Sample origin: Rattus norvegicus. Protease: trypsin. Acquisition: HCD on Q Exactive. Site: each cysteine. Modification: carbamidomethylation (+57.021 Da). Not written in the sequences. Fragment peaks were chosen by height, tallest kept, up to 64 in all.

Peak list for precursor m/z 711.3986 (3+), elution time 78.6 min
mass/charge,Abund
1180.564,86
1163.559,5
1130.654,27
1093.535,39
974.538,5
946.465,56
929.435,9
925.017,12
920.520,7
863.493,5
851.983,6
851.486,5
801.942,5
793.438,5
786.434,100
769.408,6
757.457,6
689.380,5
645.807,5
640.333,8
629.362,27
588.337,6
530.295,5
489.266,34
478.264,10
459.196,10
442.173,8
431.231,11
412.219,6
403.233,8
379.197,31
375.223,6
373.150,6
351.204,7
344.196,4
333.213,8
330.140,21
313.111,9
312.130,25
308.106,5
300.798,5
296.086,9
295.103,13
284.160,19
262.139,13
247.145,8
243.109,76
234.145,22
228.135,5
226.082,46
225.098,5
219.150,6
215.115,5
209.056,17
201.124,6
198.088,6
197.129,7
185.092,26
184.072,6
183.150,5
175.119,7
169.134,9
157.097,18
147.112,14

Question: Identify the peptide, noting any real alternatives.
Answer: SPVFVQTDKPIYKPGQTVK
ID confidence: 0.99

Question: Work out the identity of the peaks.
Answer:
629.362	y6
1130.654	y10
185.092	b2
284.160	b3
157.097	a2
147.112	y1
925.017	y16^2
431.231	b4
403.233	a4
920.520	y8
851.983	y15^2+i
757.457	y7
793.438	y14-17^2
530.295	b5
851.486	y15^2
801.942	y14^2
974.538	y17^2

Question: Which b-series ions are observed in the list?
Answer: b2, b3, b4 and b5.

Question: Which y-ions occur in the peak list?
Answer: y1, y6, y7, y8, y10, y14, y15, y16 and y17.

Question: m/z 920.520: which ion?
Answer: It is y8 at m/z 920.520: the last 8 residues (YKPGQTVK), charge 1+.

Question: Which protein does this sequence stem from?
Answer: Alpha-1-macroglobulin (A1m, Q63041), residues 125 to 143 (shared; other genes: 1).